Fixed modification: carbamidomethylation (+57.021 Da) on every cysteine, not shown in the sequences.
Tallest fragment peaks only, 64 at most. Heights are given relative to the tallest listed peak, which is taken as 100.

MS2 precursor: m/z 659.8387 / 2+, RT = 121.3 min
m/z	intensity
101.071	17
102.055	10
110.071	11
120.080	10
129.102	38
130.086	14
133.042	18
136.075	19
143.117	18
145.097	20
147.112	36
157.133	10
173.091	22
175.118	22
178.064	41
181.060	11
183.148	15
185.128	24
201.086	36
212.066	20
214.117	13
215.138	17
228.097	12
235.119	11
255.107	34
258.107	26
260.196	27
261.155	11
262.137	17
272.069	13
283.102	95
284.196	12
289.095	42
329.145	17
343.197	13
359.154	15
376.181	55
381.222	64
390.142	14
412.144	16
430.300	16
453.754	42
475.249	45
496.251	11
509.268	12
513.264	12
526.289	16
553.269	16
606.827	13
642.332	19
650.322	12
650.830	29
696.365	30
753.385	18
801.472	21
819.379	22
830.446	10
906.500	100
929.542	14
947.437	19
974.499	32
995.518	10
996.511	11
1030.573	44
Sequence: CQTQEEIAVLK 99%
PTMs: only the fixed ones
Calculated monoisotopic mass: 1317.6599 Da
Mass error: +2.3 ppm
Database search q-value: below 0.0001
Observed mass: 1317.663 Da
Residues whose order the peaks leave open: C1-Q2, E5-I7, A8-V9
Explained peaks:
ion	m/z
y9	1030.57
b2	289.10
y1-H2O	129.10
y1	147.11
precursor-H2O²⁺	650.83
y2	260.20
y7	801.47
a1	133.04
imm Q	101.07
y4	430.30
b3	390.14
y1-NH3	130.09
b2-NH3	272.07
imm E	102.06

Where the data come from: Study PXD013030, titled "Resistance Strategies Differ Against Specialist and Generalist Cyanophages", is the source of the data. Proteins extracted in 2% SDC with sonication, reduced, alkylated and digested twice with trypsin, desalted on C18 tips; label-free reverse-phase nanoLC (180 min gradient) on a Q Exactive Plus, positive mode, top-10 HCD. Sample conditions: organism: Synechococcus; treatment: cyanophage infection. The peptides come from proteins digested with trypsin. MS2 fragmentation method: HCD.